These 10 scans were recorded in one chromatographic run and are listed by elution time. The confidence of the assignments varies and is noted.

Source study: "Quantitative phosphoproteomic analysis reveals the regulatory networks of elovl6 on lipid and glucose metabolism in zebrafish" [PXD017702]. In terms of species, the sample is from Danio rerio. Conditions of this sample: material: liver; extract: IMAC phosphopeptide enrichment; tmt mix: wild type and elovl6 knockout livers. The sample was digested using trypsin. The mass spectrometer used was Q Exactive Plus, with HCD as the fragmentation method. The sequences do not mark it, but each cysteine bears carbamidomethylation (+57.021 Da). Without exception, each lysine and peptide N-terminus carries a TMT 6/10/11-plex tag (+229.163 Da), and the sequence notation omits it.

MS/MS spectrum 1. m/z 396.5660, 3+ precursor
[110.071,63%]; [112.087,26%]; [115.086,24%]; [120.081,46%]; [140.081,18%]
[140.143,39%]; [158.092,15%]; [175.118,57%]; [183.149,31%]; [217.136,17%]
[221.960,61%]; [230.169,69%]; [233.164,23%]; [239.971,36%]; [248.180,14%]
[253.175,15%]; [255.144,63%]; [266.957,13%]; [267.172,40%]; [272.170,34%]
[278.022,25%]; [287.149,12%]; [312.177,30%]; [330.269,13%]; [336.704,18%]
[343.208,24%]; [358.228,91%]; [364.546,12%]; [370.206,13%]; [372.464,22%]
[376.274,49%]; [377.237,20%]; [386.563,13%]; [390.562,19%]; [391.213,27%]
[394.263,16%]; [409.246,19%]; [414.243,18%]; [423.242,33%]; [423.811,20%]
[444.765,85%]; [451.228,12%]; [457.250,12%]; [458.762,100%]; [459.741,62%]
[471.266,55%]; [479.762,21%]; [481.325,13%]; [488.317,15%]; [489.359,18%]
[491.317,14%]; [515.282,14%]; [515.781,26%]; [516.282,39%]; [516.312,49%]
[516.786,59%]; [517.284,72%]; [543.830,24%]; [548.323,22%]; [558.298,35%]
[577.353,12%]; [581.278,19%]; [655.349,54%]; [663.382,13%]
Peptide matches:
* FRPSGAAPR, probability 0.95
* FRPTGGAPR, probability 0.05
Calculated mass: 1186.6774 Da; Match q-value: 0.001; Residues the ladder does not order: none
Ions assigned under the best match:
ion	m/z
imm. R-NH3	112.09
imm. F	120.08
y1-NH3	158.09
y1	175.12
whole tag	230.17
y2-NH3	255.14
b2++	267.17
y2	272.17
y3	343.21
b1	377.24
precursor-H2O+++	390.56
y4	414.24
b6++	423.24
b7++	458.76
y5	471.27
b2-NH3	516.31
y6	558.30
y7	655.35

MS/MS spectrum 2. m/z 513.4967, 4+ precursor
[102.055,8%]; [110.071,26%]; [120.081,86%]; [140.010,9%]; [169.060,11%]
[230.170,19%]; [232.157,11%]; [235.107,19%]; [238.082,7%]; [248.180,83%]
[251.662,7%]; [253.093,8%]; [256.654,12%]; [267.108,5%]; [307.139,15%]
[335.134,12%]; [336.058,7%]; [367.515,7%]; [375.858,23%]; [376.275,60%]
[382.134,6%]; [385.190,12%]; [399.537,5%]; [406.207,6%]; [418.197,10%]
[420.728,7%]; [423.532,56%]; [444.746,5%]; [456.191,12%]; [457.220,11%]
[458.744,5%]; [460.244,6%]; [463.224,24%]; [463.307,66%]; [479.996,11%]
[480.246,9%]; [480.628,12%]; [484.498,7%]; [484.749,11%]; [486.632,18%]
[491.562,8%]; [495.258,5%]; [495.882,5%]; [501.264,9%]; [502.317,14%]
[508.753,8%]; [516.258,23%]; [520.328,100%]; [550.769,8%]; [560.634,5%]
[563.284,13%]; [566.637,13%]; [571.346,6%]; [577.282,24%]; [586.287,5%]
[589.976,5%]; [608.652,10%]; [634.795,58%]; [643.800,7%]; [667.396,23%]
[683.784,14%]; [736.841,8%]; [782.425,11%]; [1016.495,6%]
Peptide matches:
* EGS(ph)PVSHEHDFGSK, probability 0.80
* EGSPVS(ph)HEHDFGSK, probability 0.10
Ions assigned under the best match:
ion	m/z
imm. E	102.06
imm. H	110.07
imm. F	120.08
whole tag	230.17
y2++	232.16
y3-H2O++	251.66
int HD	253.09
int HE	267.11
y1	376.28
int EHD	382.13
y6++	460.24
y2	463.31
y3-H2O	502.32
y3	520.33
b9-H3PO4++	586.29
b10-H3PO4++	643.80
y4	667.40
b10-H2O++	683.78
y5	782.43

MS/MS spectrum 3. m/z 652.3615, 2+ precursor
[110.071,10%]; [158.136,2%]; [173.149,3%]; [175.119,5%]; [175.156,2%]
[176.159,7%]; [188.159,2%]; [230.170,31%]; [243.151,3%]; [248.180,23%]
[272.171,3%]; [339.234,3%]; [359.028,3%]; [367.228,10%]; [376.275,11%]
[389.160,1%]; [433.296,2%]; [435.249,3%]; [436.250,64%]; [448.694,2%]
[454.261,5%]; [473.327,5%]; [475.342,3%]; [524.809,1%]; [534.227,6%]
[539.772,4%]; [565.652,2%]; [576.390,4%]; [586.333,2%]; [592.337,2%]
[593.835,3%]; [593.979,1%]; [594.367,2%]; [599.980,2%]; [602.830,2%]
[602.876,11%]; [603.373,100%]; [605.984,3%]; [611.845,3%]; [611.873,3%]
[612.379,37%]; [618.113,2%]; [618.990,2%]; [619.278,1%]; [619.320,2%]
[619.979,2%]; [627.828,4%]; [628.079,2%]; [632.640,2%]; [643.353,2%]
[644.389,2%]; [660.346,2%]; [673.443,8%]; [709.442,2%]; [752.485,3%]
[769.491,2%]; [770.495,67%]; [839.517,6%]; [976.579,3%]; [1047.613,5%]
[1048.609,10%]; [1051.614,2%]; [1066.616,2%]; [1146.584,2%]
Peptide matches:
* HS(ph)PPTVK, probability 0.90
Calculated mass: 1302.7103 Da; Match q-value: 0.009; Residues the ladder does not order: none
Ions assigned:
ion	m/z
imm. H	110.07
whole tag	230.17
a1	339.23
b1	367.23
y1	376.28
b2-H3PO4	436.25
y2	475.34
b2	534.23
y3	576.39
precursor-H3PO4++	603.37
precursor-H2O++	643.35
y4	673.44
y5-H2O	752.49
y5	770.50
y6-H3PO4	839.52

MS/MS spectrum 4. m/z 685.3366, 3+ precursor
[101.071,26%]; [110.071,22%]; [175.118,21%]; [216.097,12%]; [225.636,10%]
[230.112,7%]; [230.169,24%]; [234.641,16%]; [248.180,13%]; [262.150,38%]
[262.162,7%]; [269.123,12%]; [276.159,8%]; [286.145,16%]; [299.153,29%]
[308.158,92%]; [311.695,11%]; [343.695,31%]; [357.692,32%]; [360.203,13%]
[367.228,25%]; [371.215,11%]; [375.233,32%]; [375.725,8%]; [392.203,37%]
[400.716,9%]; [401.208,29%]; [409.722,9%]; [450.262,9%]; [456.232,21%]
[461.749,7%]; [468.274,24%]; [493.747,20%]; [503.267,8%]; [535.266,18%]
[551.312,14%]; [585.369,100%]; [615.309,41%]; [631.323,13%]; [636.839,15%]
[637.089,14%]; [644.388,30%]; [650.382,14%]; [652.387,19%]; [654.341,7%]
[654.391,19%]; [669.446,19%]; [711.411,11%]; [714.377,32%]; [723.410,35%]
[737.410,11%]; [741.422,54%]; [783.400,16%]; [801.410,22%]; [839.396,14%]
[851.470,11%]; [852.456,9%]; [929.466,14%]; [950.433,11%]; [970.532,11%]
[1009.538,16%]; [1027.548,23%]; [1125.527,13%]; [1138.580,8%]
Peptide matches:
* HTM(ox)VSQGTQSS(ph)PILSR, probability 0.98
Calculated mass: 2052.9866 Da; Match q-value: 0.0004; Residues the ladder does not order: T8-Q9, S10-S11, P12-I13
Ions assigned:
ion	m/z
imm. Q	101.07
imm. H	110.07
y1	175.12
int SQ	216.10
b2-H2O++	225.64
int TQ	230.11
whole tag	230.17
b2++	234.64
y2	262.15
b3-H2O++	299.15
b3++	308.16
b4++	357.69
b1	367.23
y7-H3PO4++	371.22
y3	375.23
b5-H2O++	392.20
b5++	401.21
b2-H2O	450.26
b6-H2O++	456.23
b2	468.27
b7++	493.75
b8-H2O++	535.27
b3-CH4SO	551.31
y5	585.37
b3	615.31
b4-CH4SO	650.38
y6-H3PO4	654.39
b4	714.38
b5-CH4SO	737.41
y7-H3PO4	741.42
b5-H2O	783.40
b5	801.41
y7	839.40
b6	929.47
y8-NH3	950.43
y9-H3PO4	970.53
y10-H3PO4	1027.55
y10	1125.53

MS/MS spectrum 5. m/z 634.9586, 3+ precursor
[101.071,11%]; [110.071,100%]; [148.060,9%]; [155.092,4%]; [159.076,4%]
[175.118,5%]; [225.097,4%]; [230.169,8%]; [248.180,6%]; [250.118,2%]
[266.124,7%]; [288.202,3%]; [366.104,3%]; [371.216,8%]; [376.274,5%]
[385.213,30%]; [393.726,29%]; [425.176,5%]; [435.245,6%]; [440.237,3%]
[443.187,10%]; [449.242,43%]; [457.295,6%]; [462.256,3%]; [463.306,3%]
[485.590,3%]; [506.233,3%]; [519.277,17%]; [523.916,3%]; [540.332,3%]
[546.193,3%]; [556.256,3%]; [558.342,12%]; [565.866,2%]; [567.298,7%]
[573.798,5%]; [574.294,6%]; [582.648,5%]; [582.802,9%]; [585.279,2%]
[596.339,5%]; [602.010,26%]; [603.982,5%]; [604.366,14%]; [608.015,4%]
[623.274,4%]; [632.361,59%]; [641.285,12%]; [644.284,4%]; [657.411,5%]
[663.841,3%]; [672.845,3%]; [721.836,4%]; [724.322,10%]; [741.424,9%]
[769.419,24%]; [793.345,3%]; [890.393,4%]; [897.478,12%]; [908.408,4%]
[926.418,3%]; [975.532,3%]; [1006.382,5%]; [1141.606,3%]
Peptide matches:
* TMGLHQPST(ph)PTHSAE, probability 0.90
* TMGLHQPS(ph)TPTHSAE, probability 0.10
Calculated mass: 1901.8546 Da; Residues the ladder does not order: T1-M2, P7-T9, P10-T11, H12-A14
Ions assigned under the best match:
ion	m/z
imm. Q	101.07
imm. H	110.07
y1	148.06
int SA	159.08
int HS	225.10
whole tag	230.17
int HQ	266.12
int PST(ph)	366.10
b5++	385.21
y4-H2O	425.18
b6-H2O++	440.24
y4	443.19
b6++	449.24
b2	462.26
b3	519.28
b9-H3PO4++	582.80
a4	604.37
y6-H2O	623.27
b4	632.36
y6	641.29
b11-H2O++	721.84
y7-H3PO4	724.32
a5	741.42
b5	769.42
b6	897.48
y9-H3PO4	908.41
y9	1006.38

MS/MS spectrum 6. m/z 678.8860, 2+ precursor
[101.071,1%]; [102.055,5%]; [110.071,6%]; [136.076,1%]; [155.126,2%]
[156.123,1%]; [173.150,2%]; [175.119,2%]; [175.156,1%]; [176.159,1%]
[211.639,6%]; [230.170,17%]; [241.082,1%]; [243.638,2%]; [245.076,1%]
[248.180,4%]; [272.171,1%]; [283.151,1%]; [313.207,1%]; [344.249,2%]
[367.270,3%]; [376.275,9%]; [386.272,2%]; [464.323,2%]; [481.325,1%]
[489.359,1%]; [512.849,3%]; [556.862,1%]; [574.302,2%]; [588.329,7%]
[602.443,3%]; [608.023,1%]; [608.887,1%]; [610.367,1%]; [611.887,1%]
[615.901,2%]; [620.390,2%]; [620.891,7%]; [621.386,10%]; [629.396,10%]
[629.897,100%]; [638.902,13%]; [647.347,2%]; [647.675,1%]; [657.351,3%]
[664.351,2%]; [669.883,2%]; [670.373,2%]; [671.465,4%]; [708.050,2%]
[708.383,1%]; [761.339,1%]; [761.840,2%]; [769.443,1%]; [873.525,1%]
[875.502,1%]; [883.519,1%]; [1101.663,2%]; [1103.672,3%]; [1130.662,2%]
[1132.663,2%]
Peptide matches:
* RSDS(ph)LIK, probability 0.75
* something unlisted, probability 0.25
Ions assigned:
ion	m/z
whole tag	230.17
y1	376.28
b1	386.27
y2	489.36
b3	588.33
y3	602.44
precursor-H3PO4++	629.90
b4-H3PO4	657.35
precursor-H2O++	669.88
precursor-NH3++	670.37
y4-H3PO4	671.47
y4	769.44
y6-H3PO4	873.53
b6-H3PO4	883.52

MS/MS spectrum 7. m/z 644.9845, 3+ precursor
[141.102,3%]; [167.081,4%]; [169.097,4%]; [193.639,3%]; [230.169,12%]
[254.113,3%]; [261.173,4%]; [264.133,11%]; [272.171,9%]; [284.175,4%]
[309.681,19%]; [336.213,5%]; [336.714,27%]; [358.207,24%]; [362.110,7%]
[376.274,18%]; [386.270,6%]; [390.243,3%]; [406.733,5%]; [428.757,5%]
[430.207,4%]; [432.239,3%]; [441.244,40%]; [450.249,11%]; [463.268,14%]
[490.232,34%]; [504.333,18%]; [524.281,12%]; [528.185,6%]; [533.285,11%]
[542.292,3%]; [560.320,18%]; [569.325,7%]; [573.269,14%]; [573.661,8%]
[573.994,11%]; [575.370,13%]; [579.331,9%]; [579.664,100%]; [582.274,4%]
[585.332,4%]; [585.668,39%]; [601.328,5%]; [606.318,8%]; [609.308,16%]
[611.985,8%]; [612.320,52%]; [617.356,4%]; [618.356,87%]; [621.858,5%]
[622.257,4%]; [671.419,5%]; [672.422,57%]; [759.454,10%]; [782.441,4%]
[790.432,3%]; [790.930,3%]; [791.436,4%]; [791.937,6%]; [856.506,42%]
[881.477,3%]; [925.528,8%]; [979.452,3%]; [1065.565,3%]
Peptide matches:
* RYS(ph)PPS(ph)PSPAQK, probability 0.99
Calculated mass: 1931.9313 Da; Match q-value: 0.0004; Residues the ladder does not order: Y2-S3, P4-S6
Ions assigned:
ion	m/z
int PA-CO	141.10
int PA	169.10
b1++	193.64
whole tag	230.17
b3-H3PO4++	309.68
y4++	336.71
b4-H3PO4++	358.21
int S(ph)PP	362.11
y1	376.27
b1	386.27
b5-H3PO4++	406.73
y6++	428.76
y7-H3PO4++	463.27
b6-H3PO4++	490.23
y2	504.33
y9-H3PO4++	560.32
y3	575.37
b8-H3PO4++	582.27
y9++	609.31
precursor-H3PO4+++	612.32
b3-H3PO4	618.36
b8-H2O++	622.26
y4	672.42
y5	759.45
y6	856.51
y7-H3PO4	925.53
b6-H3PO4	979.45

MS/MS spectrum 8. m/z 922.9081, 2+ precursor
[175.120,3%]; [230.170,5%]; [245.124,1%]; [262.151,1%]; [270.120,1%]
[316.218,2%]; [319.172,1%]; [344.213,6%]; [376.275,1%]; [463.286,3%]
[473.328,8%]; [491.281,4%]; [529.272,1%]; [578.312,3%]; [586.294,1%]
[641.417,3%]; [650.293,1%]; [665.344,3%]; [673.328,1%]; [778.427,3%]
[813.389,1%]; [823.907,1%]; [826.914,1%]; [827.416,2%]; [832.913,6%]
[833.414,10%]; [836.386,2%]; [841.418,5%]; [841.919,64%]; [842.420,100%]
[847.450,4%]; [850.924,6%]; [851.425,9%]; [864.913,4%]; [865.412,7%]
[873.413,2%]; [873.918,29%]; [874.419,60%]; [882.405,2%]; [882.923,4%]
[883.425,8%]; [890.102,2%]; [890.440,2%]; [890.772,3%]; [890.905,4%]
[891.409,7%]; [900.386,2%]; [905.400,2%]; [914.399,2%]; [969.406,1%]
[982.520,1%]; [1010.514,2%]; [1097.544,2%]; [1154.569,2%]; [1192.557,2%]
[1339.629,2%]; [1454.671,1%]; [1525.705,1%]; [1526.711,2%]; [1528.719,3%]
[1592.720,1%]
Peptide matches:
* NFSSLS(ph)YSGPSM(ox)SR, probability 0.98
Calculated mass: 1843.8015 Da; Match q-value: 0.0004; Residues the ladder does not order: Y7-S8, G9-M12
Ions assigned:
ion	m/z
y1	175.12
whole tag	230.17
y2-NH3	245.12
y2	262.15
a1	316.22
b1	344.21
a2	463.29
b2	491.28
y5-CH4SO	529.27
b3	578.31
y6-CH4SO	586.29
y6	650.29
b4	665.34
y7-CH4SO	673.33
b5	778.43
y8-CH4SO	836.39
b6-H3PO4	847.45
precursor-H3PO4++	873.92
precursor-H3PO4++ isotope	874.42
precursor-CH4SO++	890.91
precursor-CH4SO++ isotope	891.41
y8	900.39
precursor-NH3++	914.40
y9-H3PO4	969.41
b7-H3PO4	1010.51
b8-H3PO4	1097.54
b9-H3PO4	1154.57

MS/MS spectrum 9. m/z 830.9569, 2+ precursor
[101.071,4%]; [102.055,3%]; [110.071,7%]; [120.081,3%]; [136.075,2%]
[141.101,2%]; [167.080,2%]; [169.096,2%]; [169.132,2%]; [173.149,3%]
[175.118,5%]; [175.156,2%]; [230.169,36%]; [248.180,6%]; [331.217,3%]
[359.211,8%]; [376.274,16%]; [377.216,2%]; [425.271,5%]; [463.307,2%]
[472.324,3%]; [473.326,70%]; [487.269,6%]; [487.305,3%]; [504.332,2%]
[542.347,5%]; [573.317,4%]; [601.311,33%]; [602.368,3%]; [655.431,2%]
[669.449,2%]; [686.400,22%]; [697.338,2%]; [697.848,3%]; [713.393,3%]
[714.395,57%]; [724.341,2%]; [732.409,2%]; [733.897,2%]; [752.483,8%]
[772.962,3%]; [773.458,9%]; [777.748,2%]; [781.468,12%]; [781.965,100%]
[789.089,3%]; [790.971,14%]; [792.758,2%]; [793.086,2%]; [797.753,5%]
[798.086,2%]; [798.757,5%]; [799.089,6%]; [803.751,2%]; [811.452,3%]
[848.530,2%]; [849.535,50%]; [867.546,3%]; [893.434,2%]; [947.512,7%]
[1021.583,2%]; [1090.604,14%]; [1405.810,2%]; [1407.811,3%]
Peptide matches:
* EQNIPPIS(ph)PK, probability 0.99
Calculated mass: 1659.9003 Da; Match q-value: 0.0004; Residues the ladder does not order: P6-I7
Ions assigned:
ion	m/z
imm. Q	101.07
imm. E	102.06
whole tag	230.17
a1	331.22
b1	359.21
y1	376.27
y6-H3PO4++	425.27
y2	473.33
b2	487.27
y3-H3PO4	542.35
a3	573.32
b3	601.31
y4-H3PO4	655.43
a4	686.40
b4	714.40
y5-H3PO4	752.48
precursor-H3PO4++	781.97
b5	811.45
y6-H3PO4	849.54
y6	947.51
b7	1021.58
b8-H3PO4	1090.60

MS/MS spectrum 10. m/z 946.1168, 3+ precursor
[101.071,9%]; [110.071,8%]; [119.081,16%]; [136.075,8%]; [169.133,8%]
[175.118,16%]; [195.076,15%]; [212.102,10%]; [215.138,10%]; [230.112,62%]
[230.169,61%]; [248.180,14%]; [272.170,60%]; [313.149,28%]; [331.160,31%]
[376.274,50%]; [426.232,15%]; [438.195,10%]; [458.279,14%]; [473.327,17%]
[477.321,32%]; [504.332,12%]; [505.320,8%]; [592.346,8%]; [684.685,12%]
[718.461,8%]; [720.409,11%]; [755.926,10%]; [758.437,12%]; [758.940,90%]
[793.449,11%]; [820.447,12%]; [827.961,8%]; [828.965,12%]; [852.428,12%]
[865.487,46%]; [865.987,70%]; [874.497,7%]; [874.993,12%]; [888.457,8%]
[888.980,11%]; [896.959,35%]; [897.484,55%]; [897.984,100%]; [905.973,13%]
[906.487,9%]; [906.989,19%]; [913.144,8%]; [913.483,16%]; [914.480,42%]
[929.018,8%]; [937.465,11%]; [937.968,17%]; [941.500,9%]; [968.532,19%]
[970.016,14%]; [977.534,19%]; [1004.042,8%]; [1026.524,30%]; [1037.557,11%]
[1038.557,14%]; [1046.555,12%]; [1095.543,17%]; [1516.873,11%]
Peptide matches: unassigned